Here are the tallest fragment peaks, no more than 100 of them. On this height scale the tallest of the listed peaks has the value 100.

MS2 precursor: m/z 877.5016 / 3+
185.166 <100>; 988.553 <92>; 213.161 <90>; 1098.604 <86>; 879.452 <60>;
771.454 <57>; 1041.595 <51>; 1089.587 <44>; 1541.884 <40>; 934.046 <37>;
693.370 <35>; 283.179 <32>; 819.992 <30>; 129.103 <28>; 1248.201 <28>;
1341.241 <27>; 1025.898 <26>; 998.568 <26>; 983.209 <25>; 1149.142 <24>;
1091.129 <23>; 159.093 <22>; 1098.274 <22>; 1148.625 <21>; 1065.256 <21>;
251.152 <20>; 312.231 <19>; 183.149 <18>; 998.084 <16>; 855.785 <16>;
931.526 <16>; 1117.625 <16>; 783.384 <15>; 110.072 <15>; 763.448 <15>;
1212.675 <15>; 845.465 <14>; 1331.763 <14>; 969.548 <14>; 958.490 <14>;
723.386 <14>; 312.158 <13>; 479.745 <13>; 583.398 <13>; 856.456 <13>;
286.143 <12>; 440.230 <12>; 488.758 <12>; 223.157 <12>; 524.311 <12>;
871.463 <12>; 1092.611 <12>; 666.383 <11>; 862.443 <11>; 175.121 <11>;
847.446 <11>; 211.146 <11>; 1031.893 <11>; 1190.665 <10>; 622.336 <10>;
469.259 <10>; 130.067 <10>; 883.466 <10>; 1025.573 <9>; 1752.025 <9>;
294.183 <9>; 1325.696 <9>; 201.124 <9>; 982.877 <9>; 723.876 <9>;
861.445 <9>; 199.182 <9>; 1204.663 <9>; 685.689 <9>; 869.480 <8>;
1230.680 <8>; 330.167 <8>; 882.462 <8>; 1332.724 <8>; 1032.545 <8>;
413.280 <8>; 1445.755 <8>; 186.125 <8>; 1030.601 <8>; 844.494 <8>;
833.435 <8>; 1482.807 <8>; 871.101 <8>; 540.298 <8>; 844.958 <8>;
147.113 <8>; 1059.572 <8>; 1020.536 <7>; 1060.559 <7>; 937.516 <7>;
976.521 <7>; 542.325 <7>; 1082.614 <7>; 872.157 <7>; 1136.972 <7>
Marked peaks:
  147.113 y1
  294.183 y6^2
  844.494 y8
  931.526 y9
  1030.601 y10
  1117.625 y11
  1331.763 y13
  666.383 y13^2
  1541.884 y15
  771.454 y15^2
  1752.025 y17
  969.548 y18^2
  1190.665 y23^2
  251.152 b2
  622.336 b6
  693.370 b7
  879.452 b8
  440.230 b8^2
  488.758 b9^2
  1089.587 b10
  129.103 y1-18
  861.445 b8-18
  958.490 b9-18
  479.745 b9-18^2
  1148.625 b22-18^2
  1149.142 b22-17^2
  223.157 a2
  110.072 imm H
  159.093 imm W
What it could be:
1) HLSNGLAWPIPITLSVSKEQAAGLK: 99%
Modifications: none; Formula: C120H196N32O34; Calculated monoisotopic mass: 2629.4592 Da; Share of listed intensity explained: 31%; Bonds covered: 13 of 24; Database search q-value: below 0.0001; Species: Acididesulfobacillus acetoxydans
Likely co-fragmented peptide: VIVTEPGKWAQDVSQIDLTVSRDAKGQPVLVR, 4+, precursor 876.99. Ions: y1 175.121, b2 213.161, b3 312.231, b4 413.280, b5 542.325, y5 583.398

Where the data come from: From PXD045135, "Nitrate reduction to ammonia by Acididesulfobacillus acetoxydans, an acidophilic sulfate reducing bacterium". organism=Acididesulfobacillus acetoxydans. Cells sonicated, proteins reduced, alkylated, captured by protein aggregation capture, trypsin digested, C8 cleanup; nanoLC EASY-nLC1000 C18 50 min gradient, Orbitrap Exploris 480 DDA, MaxQuant LFQ. Sample details: strain: DSM 29876; material: cells; medium: anoxic basal medium with glycerol and yeast extract; time: mid-exponential phase; treatment: sulfate as electron acceptor (20 mM sulfate). The proteins had been digested by trypsin. Spectra were acquired by HCD fragmentation; the instrument was Orbitrap Exploris 480.